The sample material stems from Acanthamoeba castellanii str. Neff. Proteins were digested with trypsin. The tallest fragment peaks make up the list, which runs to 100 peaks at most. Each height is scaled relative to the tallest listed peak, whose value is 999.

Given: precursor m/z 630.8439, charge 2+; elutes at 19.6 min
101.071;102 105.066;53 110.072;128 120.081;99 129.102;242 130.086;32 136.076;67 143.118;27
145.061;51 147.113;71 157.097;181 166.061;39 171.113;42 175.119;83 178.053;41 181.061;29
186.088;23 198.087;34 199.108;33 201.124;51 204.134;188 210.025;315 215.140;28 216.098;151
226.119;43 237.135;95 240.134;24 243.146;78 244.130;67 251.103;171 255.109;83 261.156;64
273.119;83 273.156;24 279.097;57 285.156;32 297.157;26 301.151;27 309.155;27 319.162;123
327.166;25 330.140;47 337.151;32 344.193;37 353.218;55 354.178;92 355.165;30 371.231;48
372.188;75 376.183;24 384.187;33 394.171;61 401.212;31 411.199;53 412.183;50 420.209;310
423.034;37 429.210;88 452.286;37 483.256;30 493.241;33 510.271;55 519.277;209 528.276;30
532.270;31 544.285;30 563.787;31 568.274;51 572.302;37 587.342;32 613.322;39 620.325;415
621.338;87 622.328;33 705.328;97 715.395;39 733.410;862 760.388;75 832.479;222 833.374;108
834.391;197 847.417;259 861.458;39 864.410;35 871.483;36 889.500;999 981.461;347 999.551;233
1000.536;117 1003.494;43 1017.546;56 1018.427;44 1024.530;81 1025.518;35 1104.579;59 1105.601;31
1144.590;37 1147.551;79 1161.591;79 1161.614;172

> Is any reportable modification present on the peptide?
None.

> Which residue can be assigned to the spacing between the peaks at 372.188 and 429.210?
The residue matching the gap of 57.022 is glycine (G), residue mass 57.021.

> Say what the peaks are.
ion	m/z
y1+	147.11
y2+	204.13
y3+	319.16
y4+	420.21
y5+	519.28
y6+	620.33
y7+	733.41
y8+	832.48
y9+	889.50
y12+	1161.61
b2+	157.10
b3+	244.13
b4+	372.19
b5+	429.21
b6+	528.28
y1-NH3+	130.09
y3-H2O+	301.15
y7-H2O+	715.40
y9-H2O+	871.48
y10-H2O+	999.55
y10-NH3+	1000.54
y11-NH3++	544.29
y12-NH3+	1144.59
y12-H2O++	572.30
b3-H2O+	226.12
b4-H2O+	354.18
b4-NH3+	355.17
b5-H2O+	411.20
b5-NH3+	412.18
b6-H2O+	510.27
a2+	129.10
a4+	344.19
a5+	401.21
precursor-NH3++	622.33
int. GS	145.06
int. QG	186.09
int. SQ-H2O	198.09
int. TV	201.12
int. IT	215.14
int. SQ	216.10
int. GSQ-H2O	255.11
int. GSQ	273.12
int. QGV	285.16
int. GSQG	330.14
int. GVIT	371.23
Q immonium	101.07

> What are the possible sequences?
VGSQGVITVTDGK, probability 0.99